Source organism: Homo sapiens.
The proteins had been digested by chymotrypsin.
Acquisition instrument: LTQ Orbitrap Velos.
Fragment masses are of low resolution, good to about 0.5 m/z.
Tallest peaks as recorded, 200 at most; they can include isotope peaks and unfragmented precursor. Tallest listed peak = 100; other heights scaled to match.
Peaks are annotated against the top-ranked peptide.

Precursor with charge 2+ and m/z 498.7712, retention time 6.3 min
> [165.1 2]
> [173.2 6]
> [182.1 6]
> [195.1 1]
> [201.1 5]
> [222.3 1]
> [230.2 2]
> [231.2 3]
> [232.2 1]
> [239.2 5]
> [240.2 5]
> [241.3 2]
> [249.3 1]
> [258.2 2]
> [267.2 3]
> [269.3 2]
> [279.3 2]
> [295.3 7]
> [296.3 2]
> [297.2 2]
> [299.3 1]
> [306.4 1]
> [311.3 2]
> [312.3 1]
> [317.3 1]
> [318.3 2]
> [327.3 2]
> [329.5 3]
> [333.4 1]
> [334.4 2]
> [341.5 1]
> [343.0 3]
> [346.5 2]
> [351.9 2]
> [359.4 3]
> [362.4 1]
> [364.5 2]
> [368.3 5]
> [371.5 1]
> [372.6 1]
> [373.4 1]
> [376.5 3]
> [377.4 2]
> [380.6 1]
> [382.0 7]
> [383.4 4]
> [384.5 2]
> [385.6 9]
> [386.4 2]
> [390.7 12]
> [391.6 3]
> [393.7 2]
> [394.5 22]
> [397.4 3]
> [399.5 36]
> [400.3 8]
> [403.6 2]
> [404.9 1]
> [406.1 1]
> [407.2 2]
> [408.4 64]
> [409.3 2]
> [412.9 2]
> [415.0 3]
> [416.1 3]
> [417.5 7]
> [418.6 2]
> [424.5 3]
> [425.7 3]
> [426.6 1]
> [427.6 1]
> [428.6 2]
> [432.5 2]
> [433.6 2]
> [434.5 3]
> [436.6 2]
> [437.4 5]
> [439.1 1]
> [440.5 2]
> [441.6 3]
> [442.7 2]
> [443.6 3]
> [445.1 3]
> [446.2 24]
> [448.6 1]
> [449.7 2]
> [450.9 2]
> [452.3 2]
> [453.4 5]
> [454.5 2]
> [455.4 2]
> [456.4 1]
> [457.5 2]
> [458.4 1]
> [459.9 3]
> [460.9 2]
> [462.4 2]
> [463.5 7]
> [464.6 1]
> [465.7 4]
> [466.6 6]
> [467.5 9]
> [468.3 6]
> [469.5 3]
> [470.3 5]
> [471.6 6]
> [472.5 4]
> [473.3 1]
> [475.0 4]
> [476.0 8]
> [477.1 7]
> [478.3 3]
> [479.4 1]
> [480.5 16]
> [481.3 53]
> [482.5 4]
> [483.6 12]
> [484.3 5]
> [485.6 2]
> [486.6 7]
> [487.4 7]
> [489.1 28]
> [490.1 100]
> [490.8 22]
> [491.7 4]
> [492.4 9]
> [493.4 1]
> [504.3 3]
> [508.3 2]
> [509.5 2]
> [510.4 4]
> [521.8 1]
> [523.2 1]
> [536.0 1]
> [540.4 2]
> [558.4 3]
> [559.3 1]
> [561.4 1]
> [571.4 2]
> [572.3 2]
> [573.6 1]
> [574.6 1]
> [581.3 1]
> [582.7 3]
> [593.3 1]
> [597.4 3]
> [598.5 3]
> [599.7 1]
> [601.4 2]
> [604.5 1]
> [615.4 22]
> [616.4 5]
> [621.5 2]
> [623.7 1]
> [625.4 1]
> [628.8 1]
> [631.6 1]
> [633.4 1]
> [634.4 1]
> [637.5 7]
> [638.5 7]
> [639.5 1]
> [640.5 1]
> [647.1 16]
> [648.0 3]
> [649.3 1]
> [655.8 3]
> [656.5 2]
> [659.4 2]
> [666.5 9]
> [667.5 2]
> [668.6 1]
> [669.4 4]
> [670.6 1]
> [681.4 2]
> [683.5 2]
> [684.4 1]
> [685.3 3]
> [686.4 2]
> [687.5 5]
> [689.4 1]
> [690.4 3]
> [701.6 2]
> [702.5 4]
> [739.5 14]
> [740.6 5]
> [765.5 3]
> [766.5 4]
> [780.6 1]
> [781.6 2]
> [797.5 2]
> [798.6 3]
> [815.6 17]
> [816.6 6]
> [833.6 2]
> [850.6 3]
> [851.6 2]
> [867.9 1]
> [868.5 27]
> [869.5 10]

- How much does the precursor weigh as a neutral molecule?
  995.528 Da, from (m/z − 1.00728) × 2.

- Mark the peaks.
  y1 +Y (182.1); y2 +I (295.3); y4 +KS (510.4); y5 +Q (638.5); y6 +T (739.5); y7 +E (868.5); b2 +KE (258.2); b4 +TQ (487.4); b5 +K (615.4); b6 +S (702.5); b7 +I (815.6); b7^2 (408.4); y4-18 (492.4); b4-17 (470.3); b5-18 (597.4); b7-18 (797.5); b7-18^2 (399.5); p-18^2 (490.1); y4-18 iso1 (493.4); b5 iso1 (616.4); y5 iso1 (639.5); y6 iso1 (740.6); b7 iso1 (816.6); y7 iso1 (869.5)

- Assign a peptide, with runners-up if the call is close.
  KETQKSIY [0.99]

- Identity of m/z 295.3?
  The signal at m/z 295.3 corresponds to y2, namely the last 2 residues (IY), charge 1+.